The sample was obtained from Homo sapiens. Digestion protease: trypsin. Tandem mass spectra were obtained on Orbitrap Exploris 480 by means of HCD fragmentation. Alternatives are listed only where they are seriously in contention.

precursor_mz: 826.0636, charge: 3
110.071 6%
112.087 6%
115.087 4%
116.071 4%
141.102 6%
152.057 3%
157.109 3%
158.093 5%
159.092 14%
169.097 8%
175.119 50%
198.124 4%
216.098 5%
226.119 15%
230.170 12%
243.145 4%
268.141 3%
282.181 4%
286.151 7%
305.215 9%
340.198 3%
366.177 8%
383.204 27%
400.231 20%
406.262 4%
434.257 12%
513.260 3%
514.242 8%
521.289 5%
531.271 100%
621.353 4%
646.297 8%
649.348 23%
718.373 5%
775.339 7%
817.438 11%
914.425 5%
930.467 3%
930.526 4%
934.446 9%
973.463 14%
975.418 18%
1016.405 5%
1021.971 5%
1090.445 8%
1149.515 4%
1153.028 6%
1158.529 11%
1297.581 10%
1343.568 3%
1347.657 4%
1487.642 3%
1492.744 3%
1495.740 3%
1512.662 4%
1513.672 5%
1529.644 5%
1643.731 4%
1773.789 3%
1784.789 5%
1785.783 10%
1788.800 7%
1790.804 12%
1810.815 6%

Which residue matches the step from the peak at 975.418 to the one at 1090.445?
The separation is 115.027, consistent with aspartate (D) at residue mass 115.027.

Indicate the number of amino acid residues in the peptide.
18 residues long.

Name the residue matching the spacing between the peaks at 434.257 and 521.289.
The distance between the peaks is 87.032, which fits the residue mass of serine (S), 87.032.

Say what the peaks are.
mz,ion
112.087,immonium R-NH3
141.102,internal PA-CO
157.109,y1-H2O
158.093,y1-NH3
159.092,immonium W
169.097,internal PA
175.119,y1
198.124,internal QP-CO
216.098,internal SQ
226.119,internal QP
282.181,internal PAI
286.151,y2-NH3
305.215,whole tag
383.204,y3-NH3
400.231,y3
406.262,a1
434.257,b1
513.260,y4-H2O
514.242,y4-NH3
521.289,b2
531.271,y4
621.353,a3
646.297,y5
649.348,b3
775.339,y6
817.438,b5
914.425,y15^2
930.526,b6
973.463,b14^2
975.418,y8
1021.971,y17^2
1090.445,y9
1343.568,y11-NH3
1529.644,y12-NH3
1810.815,y15-NH3

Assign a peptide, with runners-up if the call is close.
- [TMTpro]-ESQPAIWNRDAEEDMPQR | near certain

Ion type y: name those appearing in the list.
y1, y3, y4, y5, y6, y8, y9, y15 and y17.

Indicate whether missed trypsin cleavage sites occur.
Uncut after R9; total 1.

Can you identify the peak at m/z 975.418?
For m/z 975.418, the assignment is y8: the last 8 residues (AEEDMPQR), charge 1+.